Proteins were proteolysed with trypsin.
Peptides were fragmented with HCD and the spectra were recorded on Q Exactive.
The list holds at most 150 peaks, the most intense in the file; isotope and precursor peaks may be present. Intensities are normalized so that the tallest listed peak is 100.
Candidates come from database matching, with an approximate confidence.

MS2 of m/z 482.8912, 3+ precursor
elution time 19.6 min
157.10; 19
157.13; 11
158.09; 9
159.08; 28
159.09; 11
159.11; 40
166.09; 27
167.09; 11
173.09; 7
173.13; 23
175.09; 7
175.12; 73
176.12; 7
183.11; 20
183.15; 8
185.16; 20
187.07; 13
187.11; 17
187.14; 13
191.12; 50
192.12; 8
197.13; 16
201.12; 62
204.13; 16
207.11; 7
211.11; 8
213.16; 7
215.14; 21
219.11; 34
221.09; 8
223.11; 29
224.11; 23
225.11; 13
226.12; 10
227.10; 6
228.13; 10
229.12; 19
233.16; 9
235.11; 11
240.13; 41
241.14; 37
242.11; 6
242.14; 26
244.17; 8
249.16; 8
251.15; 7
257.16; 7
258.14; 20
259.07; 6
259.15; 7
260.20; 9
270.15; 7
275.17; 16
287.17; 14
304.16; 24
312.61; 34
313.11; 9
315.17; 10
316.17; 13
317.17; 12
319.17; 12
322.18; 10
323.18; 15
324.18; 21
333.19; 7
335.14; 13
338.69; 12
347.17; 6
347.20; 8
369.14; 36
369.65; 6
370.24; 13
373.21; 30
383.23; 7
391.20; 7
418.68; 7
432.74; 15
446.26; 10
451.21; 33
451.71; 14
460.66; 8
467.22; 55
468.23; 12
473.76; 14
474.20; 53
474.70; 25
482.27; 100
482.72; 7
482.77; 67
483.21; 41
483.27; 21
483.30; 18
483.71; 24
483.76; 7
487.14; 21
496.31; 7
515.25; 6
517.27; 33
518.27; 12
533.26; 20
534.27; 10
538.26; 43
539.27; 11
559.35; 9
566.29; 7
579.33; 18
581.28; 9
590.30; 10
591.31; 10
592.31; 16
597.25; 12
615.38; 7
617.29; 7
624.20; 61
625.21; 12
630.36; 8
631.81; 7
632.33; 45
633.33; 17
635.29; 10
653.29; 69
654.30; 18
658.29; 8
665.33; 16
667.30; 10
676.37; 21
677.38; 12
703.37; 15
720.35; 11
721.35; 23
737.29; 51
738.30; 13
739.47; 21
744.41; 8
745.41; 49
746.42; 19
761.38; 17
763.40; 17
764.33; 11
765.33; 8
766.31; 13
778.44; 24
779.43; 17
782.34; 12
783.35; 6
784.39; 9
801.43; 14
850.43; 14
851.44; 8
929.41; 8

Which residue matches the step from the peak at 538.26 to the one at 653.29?
The spacing of 115.03 matches aspartate (D), whose residue mass is 115.03.

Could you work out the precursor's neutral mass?
1445.652 Da. Working: subtract the proton mass 1.00728 from the m/z, then multiply by 3.

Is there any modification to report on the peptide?
Yes, it carries oxidation on M4.

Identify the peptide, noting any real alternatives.
LKEM[Oxidation]FEDAYER (99%)

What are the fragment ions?
ion	m/z
y1-NH3	158.09
y1	175.12
y1 isotope	176.12
y3-H2O 2+	225.11
y2	304.16
y3	467.22
y3 isotope	468.23
y4	538.26
y4 isotope	539.27
y5-H2O	635.29
y5	653.29
y5 isotope	654.30
y10-H2O 2+	658.29
b5	665.33
y10 2+	667.30
y6-H2O	764.33
y6-H2O isotope	765.33
y6	782.34
y6 isotope	783.35
y7	929.41

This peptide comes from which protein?
Small ribosomal subunit protein bS1c (LOC104248747, A0A1U7YJQ4, Nicotiana sylvestris), residues 62 to 72 (shared; other genes: 1).

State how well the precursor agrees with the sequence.
The calculated value is m/z 482.8905, and the resulting error is +1.4 ppm.

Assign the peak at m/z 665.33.
The ion observed at m/z 665.33 is b5. It represents the first 5 residues (LKEMF), charge 1+.